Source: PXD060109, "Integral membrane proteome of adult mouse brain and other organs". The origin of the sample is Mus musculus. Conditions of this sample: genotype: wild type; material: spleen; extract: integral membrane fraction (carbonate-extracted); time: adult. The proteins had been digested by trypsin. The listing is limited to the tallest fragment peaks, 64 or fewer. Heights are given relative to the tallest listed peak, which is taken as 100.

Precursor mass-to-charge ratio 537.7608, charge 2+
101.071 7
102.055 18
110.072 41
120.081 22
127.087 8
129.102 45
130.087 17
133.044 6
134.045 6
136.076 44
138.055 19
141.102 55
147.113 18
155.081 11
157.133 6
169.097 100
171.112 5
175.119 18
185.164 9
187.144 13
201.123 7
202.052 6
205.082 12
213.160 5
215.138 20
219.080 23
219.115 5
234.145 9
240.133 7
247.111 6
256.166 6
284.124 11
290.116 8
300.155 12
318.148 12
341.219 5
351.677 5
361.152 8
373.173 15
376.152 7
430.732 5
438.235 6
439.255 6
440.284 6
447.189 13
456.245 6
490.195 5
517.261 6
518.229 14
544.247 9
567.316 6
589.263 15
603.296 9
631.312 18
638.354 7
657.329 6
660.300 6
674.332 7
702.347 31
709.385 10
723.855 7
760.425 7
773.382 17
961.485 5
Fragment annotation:
imm E 102.055
y1 134.045
b2-CH4SO 155.081
y2 205.082
b2 219.080
y3-H2O 284.124
b3 318.148
y4 373.173
b4 447.189
b5 518.229
b6-CH4SO 567.316
b6 631.312
b7-CH4SO 638.354
b7 702.347
b8-CH4SO 709.385
b8 773.382
Putative peptide: AM[Oxidation]VEALAAPAD - 99%
Mods: oxidation on M2; Monoisotopic mass: 1073.5063 Da; Share of listed intensity explained: 25%; Observed mass: 1073.507 Da